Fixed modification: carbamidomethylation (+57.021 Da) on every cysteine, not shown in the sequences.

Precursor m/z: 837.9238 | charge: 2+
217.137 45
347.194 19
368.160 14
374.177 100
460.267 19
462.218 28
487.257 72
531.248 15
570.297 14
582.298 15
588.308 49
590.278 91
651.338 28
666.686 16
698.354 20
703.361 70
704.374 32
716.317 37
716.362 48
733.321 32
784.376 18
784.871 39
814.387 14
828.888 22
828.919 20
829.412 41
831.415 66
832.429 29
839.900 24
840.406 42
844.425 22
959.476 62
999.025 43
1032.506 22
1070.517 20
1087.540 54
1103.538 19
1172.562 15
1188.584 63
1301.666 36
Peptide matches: {"MLEITQQQIQDAEK": "50%", "MLELTQQQIQDAEK": "50%"}
Precursor neutral mass: 1673.833 Da
Peaks accounted for (best match):
217.137 45 a2
347.194 19 y3
368.160 14 ?
374.177 100 b3
460.267 19 ?
462.218 28 y4
487.257 72 b4
531.248 15 ?
570.297 14 b5-H2O
582.298 15 ?
588.308 49 b5
590.278 91 y5
651.338 28 y11++
666.686 16 ?
698.354 20 b6-H2O
703.361 70 y6
704.374 32 ?
716.317 37 ?
716.362 48 b6
733.321 32 ?
784.376 18 ?
784.871 39 ?
814.387 14 y7-NH3
828.888 22 ?
828.919 20 precursor-H2O++
829.412 41 precursor-NH3++
831.415 66 y7
832.429 29 ?
839.900 24 ?
840.406 42 ?
844.425 22 b7
959.476 62 y8
999.025 43 ?
1032.506 22 ?
1070.517 20 y9-NH3
1087.540 54 y9
1103.538 19 ?
1172.562 15 ?
1188.584 63 y10
1301.666 36 y11

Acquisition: The sample under study is from Adineta vaga. Sample details: material: whole animal soluble protein extract. Proteolytic enzyme: trypsin. Data were collected on timsTOF Pro.